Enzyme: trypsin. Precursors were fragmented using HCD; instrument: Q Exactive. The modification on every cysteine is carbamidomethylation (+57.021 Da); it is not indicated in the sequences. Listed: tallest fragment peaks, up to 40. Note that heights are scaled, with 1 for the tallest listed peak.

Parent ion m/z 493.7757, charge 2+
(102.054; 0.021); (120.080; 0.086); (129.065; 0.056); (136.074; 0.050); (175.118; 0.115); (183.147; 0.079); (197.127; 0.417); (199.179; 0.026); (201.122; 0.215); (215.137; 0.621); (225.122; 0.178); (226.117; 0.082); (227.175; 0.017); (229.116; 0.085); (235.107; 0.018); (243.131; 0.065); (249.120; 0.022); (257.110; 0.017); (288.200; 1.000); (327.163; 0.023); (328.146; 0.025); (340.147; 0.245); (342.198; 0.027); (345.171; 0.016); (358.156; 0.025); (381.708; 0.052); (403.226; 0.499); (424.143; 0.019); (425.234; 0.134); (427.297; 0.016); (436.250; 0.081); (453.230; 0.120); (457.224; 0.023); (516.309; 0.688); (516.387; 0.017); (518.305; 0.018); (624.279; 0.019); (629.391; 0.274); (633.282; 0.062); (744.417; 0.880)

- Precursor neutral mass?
  985.537 Da [(m/z − 1.00728) × 2].

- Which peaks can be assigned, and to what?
  175.118,y1 +R
288.200,y2 +I
403.226,y3 +D
516.309,y4 +L
629.391,y5 +L
744.417,y6 +D
243.131,b2 +EI
358.156,b3 +D
225.122,b2-H2O
340.147,b3-H2O
453.230,b4-H2O
102.054,a1
215.137,a2
199.179,LL-CO internal
201.122,ID-CO internal
227.175,LL internal
229.116,ID internal
342.198,IDL internal
457.224,DLLD internal

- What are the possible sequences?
    EIDLLDIR - high

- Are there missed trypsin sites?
  No.

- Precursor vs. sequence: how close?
  The m/z calculates to 493.7795, so the error is -7.7 ppm.

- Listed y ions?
  y1, y2, y3, y4, y5 and y6.